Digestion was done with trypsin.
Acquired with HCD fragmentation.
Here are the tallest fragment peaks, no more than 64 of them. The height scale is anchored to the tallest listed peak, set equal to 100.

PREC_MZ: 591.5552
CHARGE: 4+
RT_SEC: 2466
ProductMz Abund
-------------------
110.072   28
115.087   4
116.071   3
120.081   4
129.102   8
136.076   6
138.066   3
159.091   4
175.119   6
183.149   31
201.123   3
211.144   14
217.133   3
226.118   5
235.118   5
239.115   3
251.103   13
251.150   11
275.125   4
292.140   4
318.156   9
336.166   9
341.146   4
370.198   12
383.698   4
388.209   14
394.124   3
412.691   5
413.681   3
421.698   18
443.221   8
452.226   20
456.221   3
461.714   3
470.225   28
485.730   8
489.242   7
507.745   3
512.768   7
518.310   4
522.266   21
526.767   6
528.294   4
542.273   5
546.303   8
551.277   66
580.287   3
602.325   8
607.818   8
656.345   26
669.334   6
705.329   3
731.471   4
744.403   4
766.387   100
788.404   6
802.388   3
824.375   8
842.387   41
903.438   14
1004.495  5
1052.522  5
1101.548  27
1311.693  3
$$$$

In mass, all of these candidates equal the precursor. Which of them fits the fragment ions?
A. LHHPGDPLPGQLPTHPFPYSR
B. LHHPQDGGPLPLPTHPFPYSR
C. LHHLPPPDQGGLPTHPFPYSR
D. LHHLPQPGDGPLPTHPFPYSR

Which one? B, LHHPQDGGPLPLPTHPFPYSR. Count of matched b and y ions: 14 for A, 20 for B, 13 for C and 17 for D.

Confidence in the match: 0.98
Annotated peaks:
imm(H)	110.072
imm(F)	120.081
imm(Y)	136.076
y1	175.119
internal-PL-CO	183.149
internal-PL	211.144
internal-PQ	226.118
internal-HP	235.118
internal-TH	239.115
internal-YS	251.103
b2	251.150
internal-HH	275.125
internal-PTH-H2O	318.156
internal-PTH	336.166
internal-PQD	341.146
b3-H2O	370.198
y6++	383.698
b3	388.209
b8-H2O++	412.691
b8++	421.698
y7-H2O++	443.221
y7++	452.226
b9-NH3++	461.714
b9++	470.225
y4	522.266
b10++	526.767
y9-H2O++	542.273
internal-PLPTH	546.303
y9++	551.277
internal-PTHPF	580.287
y10++	607.818
y11++	656.345
y5	669.334
y6	766.387
prec+++	788.404
b8-H2O	824.375
b8	842.387
y7	903.438
y8	1004.495
b10	1052.522
y9	1101.548
y11	1311.693